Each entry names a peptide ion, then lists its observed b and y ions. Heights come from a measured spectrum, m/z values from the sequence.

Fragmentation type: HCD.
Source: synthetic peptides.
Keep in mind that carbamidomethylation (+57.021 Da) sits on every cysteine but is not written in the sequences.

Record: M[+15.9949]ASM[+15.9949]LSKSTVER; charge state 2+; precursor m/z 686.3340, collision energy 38
175.119 490 y1
219.080 430 b2
306.112 170 b3
504.278 180 y4
577.298 330 y10²⁺
591.310 849 y5
719.405 440 y6
806.437 999 y7
919.521 569 y8
1153.588 150 y10

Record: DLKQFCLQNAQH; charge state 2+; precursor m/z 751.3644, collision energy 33
156.077 999 y1
229.118 40 b2
284.135 70 y2
355.172 100 y3
357.213 50 b3
469.215 130 y4
485.272 170 b4
597.274 70 y5
632.340 50 b5
637.309 170 y10²⁺
693.851 50 y11²⁺
710.358 100 y6
792.371 30 b6
870.389 140 y7
1017.457 200 y8
1145.516 60 y9
1218.594 20 b10

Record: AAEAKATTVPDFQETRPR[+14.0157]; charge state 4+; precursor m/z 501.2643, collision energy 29
143.081 50 b2
272.124 20 b3
272.172 40 y4²⁺
286.187 20 y2
343.161 20 b4
387.200 270 y9³⁺
400.722 10 y6²⁺
471.256 20 b5
474.257 220 y7²⁺
531.770 130 y8²⁺
542.293 20 b6
543.336 10 y4
553.965 10 y14³⁺
580.296 999 y9²⁺
620.659 20 y16³⁺
629.831 30 y10²⁺
643.341 20 b7
644.338 30 y17³⁺
680.354 20 y11²⁺
730.878 40 y12²⁺
744.389 130 b8
766.397 40 y13²⁺
843.457 30 b9

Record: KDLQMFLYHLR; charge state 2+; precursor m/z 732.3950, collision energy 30
175.119 360 y1
244.129 290 b2
288.203 190 y2
357.213 190 b3
425.262 290 y3
485.272 30 b4
588.325 440 y4
610.834 160 y9²⁺
616.312 160 b5
668.348 190 y10²⁺
701.409 400 y5
763.381 40 b6
848.478 859 y6
876.465 100 b7
979.518 999 y7
1039.528 50 b8
1107.577 569 y8
1176.587 40 b9
1220.661 400 y9
1289.671 40 b10
1335.688 380 y10

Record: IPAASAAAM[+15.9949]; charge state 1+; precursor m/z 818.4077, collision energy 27
166.053 120 y1
211.144 90 b2
237.090 230 y2
282.181 80 b3
308.127 150 y3
353.218 220 b4
379.165 140 y4
440.250 270 b5
466.197 240 y5
511.287 569 b6
537.234 170 y6
582.325 999 b7
608.271 30 y7
653.362 779 b8
705.324 430 y8

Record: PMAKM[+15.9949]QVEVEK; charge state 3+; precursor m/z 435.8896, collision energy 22
147.113 166 y1
229.101 166 b2
401.701 83 b7²⁺
466.222 83 b8²⁺
504.266 166 y4
515.757 83 b9²⁺
539.284 999 y9²⁺
580.278 166 b10²⁺
604.804 999 y10²⁺

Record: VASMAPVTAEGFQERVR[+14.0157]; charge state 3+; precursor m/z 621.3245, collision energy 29
171.113 110 b2
189.135 40 y1
258.145 60 b3
453.251 30 y7²⁺
460.222 20 b5
603.815 90 y10²⁺
653.349 30 y11²⁺
701.875 999 y12²⁺
737.394 350 y13²⁺
802.914 130 y14²⁺
837.419 30 b16²⁺
846.430 669 y15²⁺
881.949 190 y16²⁺
905.495 10 y7

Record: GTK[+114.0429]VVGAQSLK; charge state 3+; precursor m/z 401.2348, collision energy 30
147.113 160 y1
159.076 30 b2
238.147 10 y4²⁺
260.197 50 y2
347.229 170 y3
401.214 360 b3
475.287 100 y4
500.283 270 b4
546.325 90 y5
599.351 10 b5
603.346 999 y6
656.373 10 b6
702.414 250 y7
801.483 30 y8

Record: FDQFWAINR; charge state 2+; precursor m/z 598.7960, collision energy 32
175.119 130 y1
263.103 270 b2
289.162 220 y2
330.185 30 y5²⁺
391.161 430 b3
402.246 290 y3
473.283 789 y4
538.230 70 b4
659.362 999 y5
724.309 20 b5
795.346 10 b6
806.431 569 y6
934.489 190 y7
1049.516 150 y8

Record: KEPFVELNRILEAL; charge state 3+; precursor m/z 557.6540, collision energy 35
132.102 999 y1
203.139 509 y2
258.145 160 b2
332.182 40 y3
355.198 20 b3
365.692 20 b6²⁺
502.266 210 b4
557.306 280 b9²⁺
601.334 140 b5
613.848 250 b10²⁺
670.390 270 b11²⁺
714.451 20 y6
730.377 120 b6
734.912 569 b12²⁺
770.430 210 b13²⁺
828.494 130 y7
843.461 20 b7
941.578 90 y8
1070.620 40 y9

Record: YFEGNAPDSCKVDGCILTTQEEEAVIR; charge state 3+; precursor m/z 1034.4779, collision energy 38
175.119 999 y1
288.203 220 y2
311.139 490 b2
387.271 120 y3
440.182 90 b3
458.309 779 y4
497.203 60 b4
587.351 480 y5
611.246 70 b5
682.283 130 b6
716.394 539 y6
845.436 509 y7
973.495 330 y8
1074.543 509 y9
1175.590 769 y10
1288.674 440 y11
1401.758 120 y12
1618.811 140 y14
1733.837 130 y15
1832.906 60 y16

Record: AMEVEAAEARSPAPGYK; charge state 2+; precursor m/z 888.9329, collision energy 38
147.113 220 y1
203.085 949 b2
310.176 260 y2
332.127 959 b3
367.198 190 y3
431.196 130 b4
464.250 999 y4
535.287 40 y5
560.238 60 b5
573.799 20 y11²⁺
609.317 70 y12²⁺
631.276 20 b6
632.340 110 y6
673.839 60 y13²⁺
719.372 80 y7
723.373 70 y14²⁺
787.894 40 y15²⁺
831.355 20 b8
853.414 20 y16²⁺
875.473 120 y8
946.510 420 y9
1058.494 130 b10
1075.553 260 y10
1145.526 70 b11
1146.590 450 y11
1217.627 599 y12
1242.578 20 b12
1313.615 270 b13
1346.670 569 y13
1445.738 160 y14
1467.690 50 b15
1574.781 60 y15